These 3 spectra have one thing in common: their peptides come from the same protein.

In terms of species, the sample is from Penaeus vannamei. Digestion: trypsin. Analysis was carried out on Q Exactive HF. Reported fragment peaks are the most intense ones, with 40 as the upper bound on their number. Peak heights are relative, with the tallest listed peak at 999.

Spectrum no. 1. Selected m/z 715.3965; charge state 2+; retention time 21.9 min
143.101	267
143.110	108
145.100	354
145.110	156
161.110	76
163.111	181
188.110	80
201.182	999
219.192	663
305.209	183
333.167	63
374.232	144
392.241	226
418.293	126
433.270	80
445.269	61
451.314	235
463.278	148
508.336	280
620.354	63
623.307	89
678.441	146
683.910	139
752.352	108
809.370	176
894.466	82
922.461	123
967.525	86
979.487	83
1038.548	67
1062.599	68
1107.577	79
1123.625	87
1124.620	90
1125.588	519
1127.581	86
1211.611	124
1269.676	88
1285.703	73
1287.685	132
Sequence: [+304.2054]-SAC[+57.0215]EGIGK[+304.2054] (prob. 99%)
Annotation:
305.209,intact tag
392.241,b1
445.269,b2-H2O
451.314,y1
463.278,b2
508.336,y2
623.307,b3
678.441,y4
752.352,b4
809.370,b5
922.461,b6
1038.548,y7

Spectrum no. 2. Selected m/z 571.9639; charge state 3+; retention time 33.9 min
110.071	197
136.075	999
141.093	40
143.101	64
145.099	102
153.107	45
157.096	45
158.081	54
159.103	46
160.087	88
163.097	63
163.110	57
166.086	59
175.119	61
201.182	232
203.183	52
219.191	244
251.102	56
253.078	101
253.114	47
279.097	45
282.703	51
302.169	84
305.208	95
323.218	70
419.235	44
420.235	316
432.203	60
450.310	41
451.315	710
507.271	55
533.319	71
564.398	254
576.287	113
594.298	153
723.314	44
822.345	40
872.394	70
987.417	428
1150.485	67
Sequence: [+304.2054]-DSSYDDYLK[+304.2054] (prob. 99%)
Annotation:
136.075,Imm-Y
251.102,int SY
279.097,int YD
282.703,y2++
305.208,intact tag
420.235,b1
451.315,y1
507.271,b2
564.398,y2
576.287,b3-H2O
594.298,b3
872.394,b5
987.417,b6
1150.485,b7

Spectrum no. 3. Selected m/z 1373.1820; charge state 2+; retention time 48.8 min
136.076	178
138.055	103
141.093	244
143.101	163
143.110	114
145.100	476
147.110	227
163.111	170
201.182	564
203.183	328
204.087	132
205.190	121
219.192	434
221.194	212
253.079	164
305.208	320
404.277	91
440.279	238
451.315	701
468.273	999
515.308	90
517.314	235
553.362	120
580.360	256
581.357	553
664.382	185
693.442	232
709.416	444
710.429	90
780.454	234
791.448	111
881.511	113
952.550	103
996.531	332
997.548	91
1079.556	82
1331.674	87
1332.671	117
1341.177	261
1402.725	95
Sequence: [+304.2054]-YIQATDM[+15.9949]AEASYEC[+57.0215]VLEK[+304.2054] (prob. 99%)
Annotation:
136.076,Imm-Y
440.279,a1
451.315,y1
468.273,b1
553.362,a2
580.360,y2
581.357,b2
693.442,y3
709.416,b3
780.454,b4
881.511,b5
952.550,y5
996.531,b6
1331.674,y8
1332.671,y8 isotope
1341.177,precursor-CH4SO++
1402.725,y9

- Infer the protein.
  Cofilin/actin-depolymerizing factor (C7M84_014722, A0A3R7Q305).

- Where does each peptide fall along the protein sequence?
  DSSYDDYLK (46-54), SACEGIGK (116-123), YIQATDMAEASYECVLEK (124-141).

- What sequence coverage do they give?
  The covered part amounts to 35 of 148 residues (24%).